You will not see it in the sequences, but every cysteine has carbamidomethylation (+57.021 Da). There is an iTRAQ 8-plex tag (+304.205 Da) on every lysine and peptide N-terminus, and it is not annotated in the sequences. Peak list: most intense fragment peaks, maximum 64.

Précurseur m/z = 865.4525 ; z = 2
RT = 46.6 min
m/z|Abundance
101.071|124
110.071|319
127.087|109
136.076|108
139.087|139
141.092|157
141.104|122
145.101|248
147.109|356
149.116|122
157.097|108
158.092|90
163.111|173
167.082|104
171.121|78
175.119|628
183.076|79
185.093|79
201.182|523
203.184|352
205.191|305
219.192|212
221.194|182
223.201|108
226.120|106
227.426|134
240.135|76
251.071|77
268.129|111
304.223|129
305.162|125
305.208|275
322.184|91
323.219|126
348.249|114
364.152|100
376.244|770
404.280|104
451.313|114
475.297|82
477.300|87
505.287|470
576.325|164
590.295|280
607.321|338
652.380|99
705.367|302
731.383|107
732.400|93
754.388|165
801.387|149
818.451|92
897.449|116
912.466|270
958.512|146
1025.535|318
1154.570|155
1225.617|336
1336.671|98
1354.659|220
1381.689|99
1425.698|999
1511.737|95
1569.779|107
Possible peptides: {"AEAELGTFPSTFR": "high"}
Modifications: only the fixed ones
Formula: C71[13C]7H120N19[15N]O24
Theoretical neutral mass: 1728.8990 Da
Matched intensity: 46%
Cleavages seen: 9 of 12
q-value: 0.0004
Fragment matches: internal PS-CO = 157.10 | y1-NH3 = 158.09 | internal PS-H2O = 167.08 | y1 = 175.12 | internal PS = 185.09 | y2-NH3 = 305.16 | tag ion = 305.21 | y2 = 322.18 | a1 = 348.25 | b1 = 376.24 | a2 = 477.30 | b2 = 505.29 | b3 = 576.33 | y5-NH3 = 590.30 | y5 = 607.32 | b4 = 705.37 | y6 = 754.39 | b5 = 818.45 | y8 = 912.47 | b7-H2O = 958.51 | y9 = 1025.54 | y10 = 1154.57 | y11 = 1225.62 | y12-H2O = 1336.67 | y12 = 1354.66

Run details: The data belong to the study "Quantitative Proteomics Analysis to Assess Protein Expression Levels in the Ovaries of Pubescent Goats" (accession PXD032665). Sample source (organism): Capra hircus. Experimental condition: strain: Anhui white goat; material: ovary; itraq mix: prepubertal and pubertal ovaries. Proteins were proteolysed with trypsin. Instrument of acquisition: Q Exactive HF.